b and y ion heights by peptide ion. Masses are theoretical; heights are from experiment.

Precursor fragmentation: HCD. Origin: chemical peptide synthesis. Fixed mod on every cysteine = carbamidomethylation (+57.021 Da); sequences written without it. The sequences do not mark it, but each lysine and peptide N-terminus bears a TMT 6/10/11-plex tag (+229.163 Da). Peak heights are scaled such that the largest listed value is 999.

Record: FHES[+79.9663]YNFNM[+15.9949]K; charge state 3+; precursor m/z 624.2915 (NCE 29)
#1 257.6524	120 b2^2
#2 262.1592	100 y2^2
#3 319.1807	290 y3^2
#4 322.1737	220 b3^2
#5 376.2757	999 y1
#6 377.2386	130 b1
#7 392.7149	270 y4^2
#8 405.6729	200 b4^2
#9 449.7363	60 y5^2
#10 514.2975	539 b2
#11 523.3112	669 y2
#12 544.2260	779 b6^2
#13 637.3541	899 y3
#14 643.3401	200 b3
#15 674.7817	70 b8^2
#16 784.4225	240 y4
#17 898.4654	70 y5
#18 1087.4447	40 b6
#19 1234.5132	10 b7

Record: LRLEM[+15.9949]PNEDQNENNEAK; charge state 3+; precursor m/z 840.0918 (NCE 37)
#1 250.1813	82 b2^2
#2 306.7234	14 b3^2
#3 343.2543	82 b1
#4 371.2447	315 b4^2
#5 376.2757	862 y1
#6 444.7624	110 b5^2
#7 447.3128	999 y2
#8 499.3554	110 b2
#9 550.3102	82 b7^2
#10 576.3555	479 y3
#11 612.4395	41 b3
#12 614.8315	68 b8^2
#13 672.3450	329 b9^2
#14 690.3984	561 y4
#15 736.3743	110 b10^2
#16 741.4821	329 b4
#17 793.3958	82 b11^2
#18 804.4413	424 y5
#19 857.9170	27 b12^2
#20 888.5175	68 b5
#21 914.9385	14 b13^2
#22 933.4839	219 y6
#23 1047.5269	137 y7
#24 1099.6132	14 b7
#25 1175.5854	96 y8
#26 1290.6123	41 y9
#27 1343.6826	55 b9

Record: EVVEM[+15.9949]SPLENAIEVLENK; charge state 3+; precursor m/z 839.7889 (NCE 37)
#1 359.2128	108 b1
#2 366.7263	31 y4^2
#3 376.2757	676 y1
#4 458.2812	200 b2
#5 490.3187	738 y2
#6 557.3496	446 b3
#7 619.3613	922 y3
#8 686.3922	400 b4
#9 732.4453	738 y4
#10 831.5137	400 y5
#11 833.4276	400 b5
#12 920.4597	999 b6
#13 960.5563	599 y6
#14 1073.6404	277 y7
#15 1130.5964	215 b8
#16 1258.7205	92 y9
#17 1259.6390	215 b9
#18 1373.6820	77 b10
#19 1444.7191	77 b11

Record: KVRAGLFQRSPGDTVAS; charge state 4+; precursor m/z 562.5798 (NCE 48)
#1 106.0499	362 y1
#2 177.0870	220 y2
#3 294.2177	44 b1^2
#4 343.7519	22 b2^2
#5 361.9183	11 b6^3
#6 410.9411	22 b7^3
#7 421.8025	77 b3^2
#8 453.6273	55 b8^3
#9 457.3210	11 b4^2
#10 485.8317	22 b5^2
#11 505.6610	154 b9^3
#12 534.6716	55 b10^3
#13 542.3738	55 b6^2
#14 586.0297	110 b12^3
#15 587.4281	33 b1
#16 615.9080	77 b7^2
#17 624.3721	999 b13^3
#18 658.0546	22 b14^3
#19 679.9373	121 b8^2
#20 936.0544	22 b13^2

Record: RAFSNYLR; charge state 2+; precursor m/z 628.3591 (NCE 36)
#1 175.1190	999 y1
#2 288.2030	60 y2
#3 386.2713	180 b1
#4 403.2296	160 b5^2
#5 451.2664	40 y3
#6 457.3084	20 b2
#7 484.7612	220 b6^2
#8 541.3032	200 b7^2
#9 565.3093	50 y4
#10 652.3413	40 y5
#11 691.4089	20 b4
#12 799.4097	80 y6
#13 805.4518	170 b5
#14 870.4468	350 y7
#15 968.5151	200 b6
#16 1081.5992	390 b7

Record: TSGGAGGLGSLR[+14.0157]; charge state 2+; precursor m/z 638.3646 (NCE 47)
#1 189.1346	999 y1
#2 302.2187	70 y2
#3 331.2179	250 b1
#4 418.2499	130 b2
#5 446.2722	70 y4
#6 475.2714	70 b3
#7 532.2928	200 b4
#8 603.3300	120 b5
#9 660.3514	160 b6
#10 673.3992	40 y7
#11 717.3729	749 b7
#12 744.4363	40 y8
#13 830.4570	130 b8
#14 858.4792	70 y10
#15 887.4784	160 b9
#16 945.5112	180 y11
#17 974.5104	90 b10

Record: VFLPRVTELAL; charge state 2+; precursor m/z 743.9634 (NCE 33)
#1 203.1390	143 y2
#2 329.2386	714 b1
#3 421.7761	143 b5^2
#4 476.3070	285 b2
#5 586.3555	714 b8^2
#6 589.3911	428 b3
#7 642.8975	571 b9^2
#8 678.4161	999 b10^2
#9 898.5356	143 y8
#10 1158.6881	285 y10

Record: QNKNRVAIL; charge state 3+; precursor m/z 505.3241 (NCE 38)
#1 132.1019	387 y1
#2 245.1860	290 y2
#3 358.2288	419 b1
#4 415.2684	999 b3^2
#5 472.2899	419 b4^2
#6 521.8503	64 y7^2
#7 550.3405	129 b5^2
#8 571.3926	64 y5
#9 578.8718	322 y8^2
#10 599.8747	193 b6^2
#11 635.3932	354 b7^2
#12 685.4355	64 y6
#13 691.9352	129 b8^2

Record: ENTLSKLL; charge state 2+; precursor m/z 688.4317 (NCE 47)
#1 359.2128	829 b1
#2 473.2557	579 b2
#3 566.3423	110 b6^2
#4 574.3034	999 b3
#5 602.4438	220 y3
#6 687.3875	490 b4
#7 689.4759	410 y4
#8 774.4195	390 b5
#9 802.5599	130 y5

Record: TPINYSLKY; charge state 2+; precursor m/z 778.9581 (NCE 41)
#1 331.2179	999 b1
#2 428.2707	30 b2
#3 539.3391	679 y2
#4 541.3547	180 b3
#5 652.4232	300 y3
#6 655.3976	370 b4
#7 739.4551	440 y4
#8 818.4610	190 b5
#9 902.5185	250 y5
#10 905.4930	220 b6
#11 1016.5614	270 y6
#12 1018.5771	50 b7
#13 1129.6455	70 y7
#14 1226.6982	270 y8

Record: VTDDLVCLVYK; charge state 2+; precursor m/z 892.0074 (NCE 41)
#1 329.2386	340 b1
#2 376.2757	380 y1
#3 430.2863	110 b2
#4 539.3391	500 y2
#5 545.3132	340 b3
#6 562.3409	20 y7^2
#7 638.4075	200 y3
#8 660.3402	999 b4
#9 751.4915	90 y4
#10 773.4243	450 b5
#11 872.4927	350 b6
#12 911.5222	170 y5
#13 1010.5906	60 y6
#14 1032.5233	290 b7
#15 1123.6747	50 y7
#16 1145.6074	120 b8
#17 1238.7017	30 y8
#18 1244.6758	60 b9
#19 1407.7391	10 b10
#20 1454.7762	30 y10